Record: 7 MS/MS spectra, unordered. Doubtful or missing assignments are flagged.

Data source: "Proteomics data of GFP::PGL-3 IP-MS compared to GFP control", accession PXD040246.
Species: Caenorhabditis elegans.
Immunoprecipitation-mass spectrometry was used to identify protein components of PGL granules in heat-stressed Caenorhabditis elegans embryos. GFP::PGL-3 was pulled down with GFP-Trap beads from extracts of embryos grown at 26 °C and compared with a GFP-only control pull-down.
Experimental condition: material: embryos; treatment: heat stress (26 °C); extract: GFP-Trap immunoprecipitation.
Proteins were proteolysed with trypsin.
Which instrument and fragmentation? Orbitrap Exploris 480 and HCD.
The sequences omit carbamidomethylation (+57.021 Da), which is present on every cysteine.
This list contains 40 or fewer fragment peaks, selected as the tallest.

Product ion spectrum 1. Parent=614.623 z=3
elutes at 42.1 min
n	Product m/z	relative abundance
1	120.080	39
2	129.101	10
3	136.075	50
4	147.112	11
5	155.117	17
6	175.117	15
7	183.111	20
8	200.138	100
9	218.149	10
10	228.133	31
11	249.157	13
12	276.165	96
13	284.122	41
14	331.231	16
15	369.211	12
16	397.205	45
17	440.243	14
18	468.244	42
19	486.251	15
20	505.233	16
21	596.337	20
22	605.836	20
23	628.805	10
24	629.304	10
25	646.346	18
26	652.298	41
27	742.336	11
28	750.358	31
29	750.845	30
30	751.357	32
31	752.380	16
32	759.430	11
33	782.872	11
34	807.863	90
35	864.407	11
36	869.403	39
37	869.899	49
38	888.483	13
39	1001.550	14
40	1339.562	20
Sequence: NLDQDRWYVFNDTR
How sure: 99%
Bond coverage: 9 of 13 | Neutral mass: 1840.847 Da
Peaks accounted for: y1 175.117 | y2 276.165 | y4 505.233 | y5 652.298 | y9++ 628.805 | y11++ 750.358 | y12++ 807.863 | y13++ 864.407 | b2 228.133 | b6 742.336 | a2 200.138 | immonium F 120.080 | immonium Y 136.075 | y9++ isotope 629.304

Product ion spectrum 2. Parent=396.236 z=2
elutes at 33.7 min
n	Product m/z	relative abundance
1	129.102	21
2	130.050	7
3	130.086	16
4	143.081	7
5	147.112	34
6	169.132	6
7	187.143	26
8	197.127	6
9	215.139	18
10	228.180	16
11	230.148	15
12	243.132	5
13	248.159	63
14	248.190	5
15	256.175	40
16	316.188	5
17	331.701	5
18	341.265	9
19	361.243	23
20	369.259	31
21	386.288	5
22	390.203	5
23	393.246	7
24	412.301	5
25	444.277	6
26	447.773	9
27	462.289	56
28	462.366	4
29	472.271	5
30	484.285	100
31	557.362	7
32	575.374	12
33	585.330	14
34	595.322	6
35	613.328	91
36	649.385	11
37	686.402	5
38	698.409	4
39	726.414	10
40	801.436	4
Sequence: AAELFIK
How sure: 30%
Other candidates: TKAEITK via the M+1 peak - 10%
Neutral mass: 790.457 Da
Peaks accounted for (first sequence): y1 147.112 | y5 649.385 | b2 143.081 | y1-H2O 129.102 | y1-NH3 130.086

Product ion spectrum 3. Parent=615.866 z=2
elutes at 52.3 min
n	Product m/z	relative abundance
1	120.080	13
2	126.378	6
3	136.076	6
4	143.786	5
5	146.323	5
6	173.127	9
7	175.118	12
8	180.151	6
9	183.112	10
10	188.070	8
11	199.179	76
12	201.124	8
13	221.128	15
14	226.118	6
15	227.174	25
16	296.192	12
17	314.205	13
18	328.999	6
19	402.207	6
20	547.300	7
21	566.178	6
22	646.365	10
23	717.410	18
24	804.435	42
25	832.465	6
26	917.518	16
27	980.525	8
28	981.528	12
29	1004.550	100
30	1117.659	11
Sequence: IISLSAVQLMR
How sure: 99%
Bond coverage: 7 of 10 | Neutral mass: 1229.717 Da
Peaks accounted for: y1 175.118 | y4 547.300 | y5 646.365 | y6 717.410 | y7 804.435 | y8 917.518 | y9 1004.550 | b2 227.174 | b3 314.205 | b3-H2O 296.192 | a2 199.179 | int IS-CO 173.127 | int IS-H2O 183.112 | int IS 201.124

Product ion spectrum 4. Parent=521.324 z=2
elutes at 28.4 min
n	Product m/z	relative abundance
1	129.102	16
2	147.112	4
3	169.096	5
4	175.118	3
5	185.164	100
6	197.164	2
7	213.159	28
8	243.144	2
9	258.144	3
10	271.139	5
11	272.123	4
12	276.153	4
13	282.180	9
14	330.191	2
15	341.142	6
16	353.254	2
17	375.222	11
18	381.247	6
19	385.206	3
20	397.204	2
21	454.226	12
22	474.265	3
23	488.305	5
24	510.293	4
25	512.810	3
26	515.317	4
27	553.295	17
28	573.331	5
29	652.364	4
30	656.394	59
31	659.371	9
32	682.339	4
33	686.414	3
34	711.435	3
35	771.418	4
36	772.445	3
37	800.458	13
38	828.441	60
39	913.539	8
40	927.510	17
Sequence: KLNLVEAVR
How sure: 90%
Bond coverage: 6 of 8 | Neutral mass: 1040.633 Da
Peaks accounted for: y1 175.118 | y4 474.265 | y5 573.331 | y6 686.414 | y7 800.458 | y8 913.539 | prec-NH3++ 512.810

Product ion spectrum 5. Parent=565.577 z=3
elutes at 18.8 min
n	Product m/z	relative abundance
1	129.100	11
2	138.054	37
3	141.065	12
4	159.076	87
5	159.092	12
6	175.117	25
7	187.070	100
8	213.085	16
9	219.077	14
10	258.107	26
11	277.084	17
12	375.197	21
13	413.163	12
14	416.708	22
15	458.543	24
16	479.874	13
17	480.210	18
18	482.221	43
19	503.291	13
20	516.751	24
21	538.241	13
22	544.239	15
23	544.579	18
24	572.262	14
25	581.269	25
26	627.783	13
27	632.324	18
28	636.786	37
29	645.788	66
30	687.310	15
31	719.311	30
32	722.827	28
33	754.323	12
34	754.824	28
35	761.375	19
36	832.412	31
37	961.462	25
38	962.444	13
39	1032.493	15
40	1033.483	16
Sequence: DAAM[+15.9949]EEAEAEEKAER
How sure: 99%
Bond coverage: 12 of 14 | Neutral mass: 1693.709 Da
Peaks accounted for: y1 175.117 | y3 375.197 | y4 503.291 | y5 632.324 | y6 761.375 | y7 832.412 | y7++ 416.708 | y8 961.462 | y9 1032.493 | y9++ 516.751 | y10++ 581.269 | y11++ 645.788 | y12++ 719.311 | y12+++ 479.874 | y13++ 754.824 | b2 187.070 | b3 258.107 | y10-H2O++ 572.262 | y11-H2O++ 636.786 | y12-CH4SO++ 687.310 | y13-CH4SO++ 722.827 | a2 159.076 | prec-CH4SO+++ 544.239 | int AM[+15.9949] 219.077 | int M[+15.9949]E 277.084 | y12+++ isotope 480.210

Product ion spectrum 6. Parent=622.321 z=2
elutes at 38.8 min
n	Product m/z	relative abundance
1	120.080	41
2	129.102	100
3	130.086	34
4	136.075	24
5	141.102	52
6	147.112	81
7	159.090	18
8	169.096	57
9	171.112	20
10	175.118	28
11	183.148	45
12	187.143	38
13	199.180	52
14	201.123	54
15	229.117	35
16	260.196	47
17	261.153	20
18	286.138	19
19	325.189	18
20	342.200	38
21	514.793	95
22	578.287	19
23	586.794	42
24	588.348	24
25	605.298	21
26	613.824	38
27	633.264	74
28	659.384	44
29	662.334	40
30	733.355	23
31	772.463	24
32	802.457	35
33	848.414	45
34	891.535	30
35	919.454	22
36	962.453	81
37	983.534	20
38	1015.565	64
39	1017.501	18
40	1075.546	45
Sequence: APINWGETDLK
How sure: 99%
Bond coverage: 7 of 10 | Neutral mass: 1242.627 Da
Peaks accounted for: y1 147.112 | y2 260.196 | y6 662.334 | y7 848.414 | y8 962.453 | y9 1075.546 | y10++ 586.794 | b2 169.096 | y1-H2O 129.102 | y1-NH3 130.086 | y10-NH3++ 578.287 | a2 141.102 | int PIN 325.189 | immonium W 159.090

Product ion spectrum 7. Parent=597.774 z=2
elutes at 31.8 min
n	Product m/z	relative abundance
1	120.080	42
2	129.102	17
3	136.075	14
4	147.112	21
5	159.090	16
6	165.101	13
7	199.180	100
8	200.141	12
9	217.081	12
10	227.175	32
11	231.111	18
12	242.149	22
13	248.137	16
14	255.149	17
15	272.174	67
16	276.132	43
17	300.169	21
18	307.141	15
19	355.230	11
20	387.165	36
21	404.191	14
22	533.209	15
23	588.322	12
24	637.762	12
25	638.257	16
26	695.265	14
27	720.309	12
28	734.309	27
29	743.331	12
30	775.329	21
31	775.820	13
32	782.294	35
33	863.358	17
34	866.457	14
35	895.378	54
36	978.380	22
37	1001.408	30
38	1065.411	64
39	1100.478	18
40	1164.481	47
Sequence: WIISGSEDCK
How sure: 99%
Bond coverage: 5 of 9 | Neutral mass: 1193.533 Da
Peaks accounted for: y1 147.112 | y2 307.141 | y6 695.265 | y7 782.294 | y8 895.378 | b2 300.169 | y1-H2O 129.102 | a2 272.174 | immonium W 159.090